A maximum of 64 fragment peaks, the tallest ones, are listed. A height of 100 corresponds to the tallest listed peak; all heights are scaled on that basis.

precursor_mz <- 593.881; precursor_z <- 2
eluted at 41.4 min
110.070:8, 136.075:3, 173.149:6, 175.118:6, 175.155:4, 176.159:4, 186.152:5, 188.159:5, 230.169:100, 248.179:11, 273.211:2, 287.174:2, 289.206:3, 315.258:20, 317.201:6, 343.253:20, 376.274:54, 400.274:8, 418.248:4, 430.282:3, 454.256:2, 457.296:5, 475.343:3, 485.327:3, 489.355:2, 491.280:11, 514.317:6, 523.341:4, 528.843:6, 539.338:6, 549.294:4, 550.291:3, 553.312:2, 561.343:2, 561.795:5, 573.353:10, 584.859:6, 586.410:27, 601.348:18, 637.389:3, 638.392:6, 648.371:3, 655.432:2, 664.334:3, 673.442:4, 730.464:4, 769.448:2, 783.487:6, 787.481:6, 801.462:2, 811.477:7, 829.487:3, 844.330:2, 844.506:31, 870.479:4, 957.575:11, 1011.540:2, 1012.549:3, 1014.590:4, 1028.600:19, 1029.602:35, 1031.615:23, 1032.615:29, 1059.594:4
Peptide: [TMT6plex]-IGGGSPIK[TMT6plex] [0.99]
Modifications: a TMT 6/10/11-plex tag on the N-terminus and a TMT 6/10/11-plex tag on K8 | Monoisotopic mass: 1185.7487 Da | Explained intensity: 53% | Bond coverage: 7 of 7 | Measured neutral mass: 1185.747 Da | Residues the ladder does not order: none
Marked peaks:
230.169	whole tag
315.258	a_1
343.253	b_1
376.274	y_1
400.274	b_2
457.296	b_3
489.355	y_2
514.317	b_4
573.353	a_5
586.410	y_3
601.348	b_5
655.432	y_4-H2O
673.442	y_4
730.464	y_5
783.487	a_7
787.481	y_6
811.477	b_7
844.506	y_7

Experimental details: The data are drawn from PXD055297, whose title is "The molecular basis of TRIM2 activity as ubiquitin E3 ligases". Species in the dataset: Homo sapiens and Mus musculus. Recorded for this sample: method: TMT isobaric labelling, high pH reversed-phase fractionation, nanoLC-MS/MS DDA; fraction: fraction 3. Protein digestion was performed with trypsin. How were the ions fragmented? By HCD.